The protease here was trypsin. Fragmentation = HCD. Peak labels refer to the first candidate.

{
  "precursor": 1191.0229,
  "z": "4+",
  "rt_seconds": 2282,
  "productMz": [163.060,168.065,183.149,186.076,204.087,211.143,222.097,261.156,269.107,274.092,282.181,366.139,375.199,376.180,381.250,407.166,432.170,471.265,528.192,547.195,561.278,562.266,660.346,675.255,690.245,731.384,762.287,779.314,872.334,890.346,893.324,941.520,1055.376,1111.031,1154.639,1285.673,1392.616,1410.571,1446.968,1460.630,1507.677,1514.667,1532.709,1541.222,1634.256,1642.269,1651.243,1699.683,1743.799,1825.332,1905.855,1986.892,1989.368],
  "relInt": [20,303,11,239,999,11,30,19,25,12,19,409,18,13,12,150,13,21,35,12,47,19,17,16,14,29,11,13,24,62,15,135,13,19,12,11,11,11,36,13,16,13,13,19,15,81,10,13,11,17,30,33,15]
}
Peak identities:
ox HexNAc: 204.09
ox HexHexNAc: 366.14
ox HexNAc-2H2O: 168.07
ox HexNAc-H2O: 186.08
y9: 941.52
Y1^2+: 1642.27
b7: 890.35
y5: 561.28
ox Hex2HexNAc: 528.19
Y5^2+: 1986.89
Y4^2+: 1905.86
y7: 731.38
b2: 269.11
b7-H2O: 872.33
y9^2+: 471.27
internal PIA: 282.18
y3: 261.16
y4: 375.20
y6: 660.35
b5: 675.26
b3: 432.17
y11: 1154.64
b4: 547.20
internal VPIA: 381.25
ox NeuAc-H2O: 274.09
Y2^2+: 1743.80
b6: 762.29
internal PI-CO: 183.15
y12: 1285.67
internal PI: 211.14
b11: 1410.57
Matches:
1. MHYDQSQPPYYNVTAMNVPIAVWNGGK, glycosylated (about 1679 Da of glycan, composition uncertain), taking the precursor as the M+2 isotope peak (0.90)